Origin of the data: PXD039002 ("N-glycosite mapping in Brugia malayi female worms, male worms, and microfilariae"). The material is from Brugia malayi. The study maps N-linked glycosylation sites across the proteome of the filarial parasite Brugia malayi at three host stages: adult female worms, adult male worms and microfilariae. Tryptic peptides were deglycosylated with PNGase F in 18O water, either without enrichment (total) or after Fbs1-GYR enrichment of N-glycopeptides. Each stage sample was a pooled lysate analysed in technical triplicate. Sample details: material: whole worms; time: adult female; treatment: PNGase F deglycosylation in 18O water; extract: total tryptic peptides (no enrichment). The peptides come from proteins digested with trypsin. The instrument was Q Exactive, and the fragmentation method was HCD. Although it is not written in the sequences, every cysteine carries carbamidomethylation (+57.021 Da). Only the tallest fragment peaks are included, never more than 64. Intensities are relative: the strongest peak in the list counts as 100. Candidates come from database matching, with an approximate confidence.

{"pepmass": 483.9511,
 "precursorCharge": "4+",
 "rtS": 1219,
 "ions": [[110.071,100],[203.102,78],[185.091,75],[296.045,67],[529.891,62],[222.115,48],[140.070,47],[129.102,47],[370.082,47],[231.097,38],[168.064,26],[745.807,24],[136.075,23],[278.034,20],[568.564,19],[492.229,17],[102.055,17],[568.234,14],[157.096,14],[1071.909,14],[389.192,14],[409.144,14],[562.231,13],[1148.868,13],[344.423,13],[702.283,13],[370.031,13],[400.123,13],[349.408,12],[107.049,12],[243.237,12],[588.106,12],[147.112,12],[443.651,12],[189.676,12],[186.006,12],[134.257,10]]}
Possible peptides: {"TEDPSGSAHSYN(+0.98)GHSEEK": "likely"}
Precursor neutral mass: 1931.775 Da
Fragment ions: 102.055 -> imm. E | 110.071 -> imm. H | 129.102 -> y1-H2O | 136.075 -> imm. Y | 147.112 -> y1 | 203.102 -> y3++ | 231.097 -> b2 | 492.229 -> y4 | 529.891 -> y15+++ | 568.234 -> y16+++ | 568.564 -> y16+++ isotope | 745.807 -> y14++